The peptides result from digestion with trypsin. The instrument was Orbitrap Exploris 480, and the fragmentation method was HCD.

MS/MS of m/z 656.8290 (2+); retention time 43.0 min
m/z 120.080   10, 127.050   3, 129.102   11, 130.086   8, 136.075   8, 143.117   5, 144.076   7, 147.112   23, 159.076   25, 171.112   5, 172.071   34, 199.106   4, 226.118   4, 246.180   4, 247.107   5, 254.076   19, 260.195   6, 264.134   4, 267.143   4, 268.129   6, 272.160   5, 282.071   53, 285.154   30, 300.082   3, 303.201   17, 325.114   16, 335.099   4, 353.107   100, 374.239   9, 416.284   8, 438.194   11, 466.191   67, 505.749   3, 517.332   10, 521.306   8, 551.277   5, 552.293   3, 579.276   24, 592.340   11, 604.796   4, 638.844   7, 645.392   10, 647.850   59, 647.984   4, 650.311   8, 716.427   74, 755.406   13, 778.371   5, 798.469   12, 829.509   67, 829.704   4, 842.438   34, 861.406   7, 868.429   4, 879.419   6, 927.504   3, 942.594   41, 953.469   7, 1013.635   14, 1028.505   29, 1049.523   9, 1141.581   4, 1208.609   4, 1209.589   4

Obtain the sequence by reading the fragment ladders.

With m/z 656.8290 and charge 2+, the precursor has a neutral mass of 1311.643 Da.

Reading from the C-terminal end, the y series starts at water plus a proton (19.018):
y1 147.112: +128.094 = K
y2 260.195: +113.083 = L/I
y3 374.239: +114.044 = N
y4 521.306: +147.067 = F
y5 592.340: +71.034 = A
y6 755.406: +163.066 = Y
y7 842.438: +87.032 = S
y8 1028.505: +186.067 = E(+57.02)
y9 1141.581: +113.076 = L/I
Gap from the last y ion to MH+: 171.07 = a mass that would fit G + N

b series | from N-terminus | start H+ (1.007):
b2 172.071: +171.064 = a mass that would fit G + N
b3 285.154: +113.083 = L/I

What the steps support is [171.064]LE(cam)SYAFNLK; they leave the rest open. Mass does not tell L from I, so L stands for either.

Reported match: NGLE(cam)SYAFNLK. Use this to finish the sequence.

The gap of 171.064 is NG, calculated 171.064.
The whole peptide comes to 1311.646 Da, against 1311.643 measured.

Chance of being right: 90%
Peak annotations: {"imm(F)": 120.080, "y1-H2O": 129.102, "y1-NH3": 130.086, "imm(Y)": 136.075, "a2": 144.076, "y1": 147.112, "b2": 172.071, "y2": 260.195, "b3-H2O": 267.143, "b3-NH3": 268.129, "b3": 285.154, "y3": 374.239, "y8-H2O++": 505.749, "y4": 521.306, "y5": 592.340, "y6": 755.406, "y7": 842.438, "y8": 1028.505, "y9": 1141.581}